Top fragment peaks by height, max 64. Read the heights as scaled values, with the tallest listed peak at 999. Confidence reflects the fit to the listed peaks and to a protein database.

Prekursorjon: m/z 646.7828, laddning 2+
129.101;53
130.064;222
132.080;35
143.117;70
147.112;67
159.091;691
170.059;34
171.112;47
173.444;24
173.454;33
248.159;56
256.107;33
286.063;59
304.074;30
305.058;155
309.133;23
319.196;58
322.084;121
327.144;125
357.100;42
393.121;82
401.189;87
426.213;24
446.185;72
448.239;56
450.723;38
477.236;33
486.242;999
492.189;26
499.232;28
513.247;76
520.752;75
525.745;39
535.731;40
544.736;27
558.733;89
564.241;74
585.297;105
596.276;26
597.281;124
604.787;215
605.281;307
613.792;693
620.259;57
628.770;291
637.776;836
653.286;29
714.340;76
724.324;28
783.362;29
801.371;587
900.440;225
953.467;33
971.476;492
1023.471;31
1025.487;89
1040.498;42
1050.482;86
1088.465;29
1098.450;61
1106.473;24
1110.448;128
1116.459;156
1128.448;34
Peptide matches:
* WC[Dioxidation]AVSEHEATK (probable)
Elemental formula: C54H81N15O20S
Theoretical neutral mass: 1291.5503 Da
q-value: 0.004
Protein: Serotransferrin (TF, P02787)
Precursor neutral mass: 1291.551 Da
Ions assigned: y1-H2O = 129.10, int(AV-CO) = 143.12, y1 = 147.11, imm. W = 159.09, int(AV) = 171.11, y2 = 248.16, b2-H2O = 304.07, y3 = 319.20, b2 = 322.08, b3 = 393.12, y7^2 = 401.19, y4 = 448.24, y8^2 = 450.72, y9-H2O^2 = 477.24, y9^2 = 486.24, b4 = 492.19, y10-H2O^2 = 544.74, y5 = 585.30, parent-H2O^2 = 637.78, y6 = 714.34, y7-H2O = 783.36, y7 = 801.37, y8 = 900.44, y9-H2O = 953.47, y9 = 971.48, y10-H2O = 1088.47, y10 = 1106.47, b10-H2O = 1128.45

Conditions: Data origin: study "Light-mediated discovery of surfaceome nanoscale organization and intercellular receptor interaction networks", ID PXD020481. Experimental condition: organism: Homo sapiens; material: purified holo-transferrin coupled to thiorhodamine singlet oxygen generator; biocytin-hydrazide: none; method: nanoLC reversed phase C18, Orbitrap Fusion Lumos, data-dependent acquisition. Proteins were subjected to digestion with trypsin. Which fragmentation method? HCD.